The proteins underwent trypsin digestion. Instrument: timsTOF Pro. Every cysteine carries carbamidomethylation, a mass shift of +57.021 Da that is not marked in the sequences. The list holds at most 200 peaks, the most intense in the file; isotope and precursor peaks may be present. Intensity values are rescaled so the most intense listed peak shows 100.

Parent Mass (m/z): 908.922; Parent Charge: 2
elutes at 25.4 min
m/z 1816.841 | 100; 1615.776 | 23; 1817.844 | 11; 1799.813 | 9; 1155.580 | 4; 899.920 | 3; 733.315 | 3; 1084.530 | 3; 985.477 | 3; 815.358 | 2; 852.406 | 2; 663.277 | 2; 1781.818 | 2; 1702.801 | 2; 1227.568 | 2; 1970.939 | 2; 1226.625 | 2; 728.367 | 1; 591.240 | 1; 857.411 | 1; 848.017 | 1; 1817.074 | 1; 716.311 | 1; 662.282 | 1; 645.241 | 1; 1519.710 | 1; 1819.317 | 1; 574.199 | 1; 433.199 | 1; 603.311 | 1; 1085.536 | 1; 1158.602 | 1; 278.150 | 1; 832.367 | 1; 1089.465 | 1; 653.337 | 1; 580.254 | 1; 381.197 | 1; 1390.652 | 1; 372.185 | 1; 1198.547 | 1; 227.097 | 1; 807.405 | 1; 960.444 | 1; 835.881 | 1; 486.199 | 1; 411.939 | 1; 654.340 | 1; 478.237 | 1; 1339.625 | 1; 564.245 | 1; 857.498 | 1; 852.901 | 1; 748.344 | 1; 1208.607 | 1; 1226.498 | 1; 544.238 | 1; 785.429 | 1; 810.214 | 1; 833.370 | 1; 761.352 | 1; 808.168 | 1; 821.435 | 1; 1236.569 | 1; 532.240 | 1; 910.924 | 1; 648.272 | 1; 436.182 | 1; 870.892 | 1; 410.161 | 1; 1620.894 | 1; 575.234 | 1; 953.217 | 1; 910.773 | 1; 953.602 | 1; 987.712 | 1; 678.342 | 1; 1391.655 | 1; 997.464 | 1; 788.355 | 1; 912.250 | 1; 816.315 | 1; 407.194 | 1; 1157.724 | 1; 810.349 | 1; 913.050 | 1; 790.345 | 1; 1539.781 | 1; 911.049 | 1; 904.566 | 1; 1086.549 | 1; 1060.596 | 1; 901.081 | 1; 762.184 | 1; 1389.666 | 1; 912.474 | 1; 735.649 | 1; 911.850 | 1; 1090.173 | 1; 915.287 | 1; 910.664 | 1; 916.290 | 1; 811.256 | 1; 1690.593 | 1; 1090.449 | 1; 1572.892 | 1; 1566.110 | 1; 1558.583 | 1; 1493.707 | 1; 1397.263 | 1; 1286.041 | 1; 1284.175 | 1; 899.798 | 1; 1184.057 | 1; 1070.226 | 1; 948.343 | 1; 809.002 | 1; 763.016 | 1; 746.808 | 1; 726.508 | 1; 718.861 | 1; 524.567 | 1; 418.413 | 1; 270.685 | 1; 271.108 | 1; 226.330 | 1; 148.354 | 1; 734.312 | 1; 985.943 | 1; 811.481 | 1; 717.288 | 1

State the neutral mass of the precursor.
M = (m/z − 1.00728) × 2 = 1815.829 Da.

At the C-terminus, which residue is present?
That is lysine (K).

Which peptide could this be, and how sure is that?
NSPEYAAVQEHLAEMK
Reliability: 99%

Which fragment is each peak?
y2 278.150; y3 407.194; b4-H2O 410.161; y4 478.237; int PEYAA 532.240; b5 591.240; b6-NH3 645.241; b6 662.282; y6 728.367; b7 733.315; b7 M+1 734.312; b14-H2O++ 761.352; b8-NH3 815.358; b8 832.367; b8 M+1 833.370; b15++ 835.881; y7 857.411; prec-H2O++ 899.920; b9 960.444; y8 985.477; y9 1084.530; y9 M+1 1085.536; y9 M+2 1086.549; b10 1089.465; y10 1155.580; y11-H2O 1208.607; y11 1226.625; b12 1339.625; y12 1389.666; y14 1615.776; y15 1702.801; prec 1816.841; prec M+1 1817.844

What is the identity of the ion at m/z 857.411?
What appears at m/z 857.411 is y7, namely the last 7 residues (EHLAEMK), charge 1+.

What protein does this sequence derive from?
ABC transporter domain-containing protein (PDIGIT_LOCUS3732, A0A9W4U8C4), residues 1148 to 1163.